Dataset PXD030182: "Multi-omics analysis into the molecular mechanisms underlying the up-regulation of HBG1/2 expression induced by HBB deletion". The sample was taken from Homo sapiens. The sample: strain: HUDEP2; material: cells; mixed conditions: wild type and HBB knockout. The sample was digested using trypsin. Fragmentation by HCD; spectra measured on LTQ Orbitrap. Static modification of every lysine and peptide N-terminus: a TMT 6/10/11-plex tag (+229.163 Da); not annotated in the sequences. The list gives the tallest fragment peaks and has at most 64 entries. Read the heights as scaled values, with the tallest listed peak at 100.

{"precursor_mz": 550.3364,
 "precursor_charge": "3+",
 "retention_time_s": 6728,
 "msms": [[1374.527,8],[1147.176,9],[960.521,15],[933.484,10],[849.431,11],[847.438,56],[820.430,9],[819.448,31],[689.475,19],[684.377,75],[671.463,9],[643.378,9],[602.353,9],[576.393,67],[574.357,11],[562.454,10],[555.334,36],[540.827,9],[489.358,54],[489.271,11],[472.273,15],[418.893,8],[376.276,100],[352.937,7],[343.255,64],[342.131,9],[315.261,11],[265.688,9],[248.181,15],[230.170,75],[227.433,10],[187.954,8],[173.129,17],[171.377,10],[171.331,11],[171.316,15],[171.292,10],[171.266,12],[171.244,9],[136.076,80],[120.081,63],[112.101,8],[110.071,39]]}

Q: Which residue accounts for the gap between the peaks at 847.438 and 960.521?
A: Observed 113.083, residue mass 113.084, matched to leucine or isoleucine (L/I).

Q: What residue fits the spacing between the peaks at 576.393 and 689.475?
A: The gap equals 113.082 and corresponds to leucine or isoleucine (L/I), which has a residue mass of 113.084.

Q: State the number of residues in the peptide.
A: The peptide has 10 residues.

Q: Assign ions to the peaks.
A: 376.276 y1 +K; 489.358 y2 +L; 576.393 y3 +S; 689.475 y4 +L; 343.255 b1 +I; 555.334 b3 +PD; 684.377 b4 +E; 847.438 b5 +Y; 960.521 b6 +L; 671.463 y4-H2O; 315.261 a1; 819.448 a5; 342.131 PDE internal; 136.076 imm. Y; 230.170 cleaved tag

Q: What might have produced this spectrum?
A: IPDEYLLSLK, 0.99

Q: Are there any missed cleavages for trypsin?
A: None.

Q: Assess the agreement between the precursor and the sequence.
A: +1.3 ppm, based on a calculated m/z of 550.3357.

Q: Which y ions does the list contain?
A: y1, y2, y3 and y4.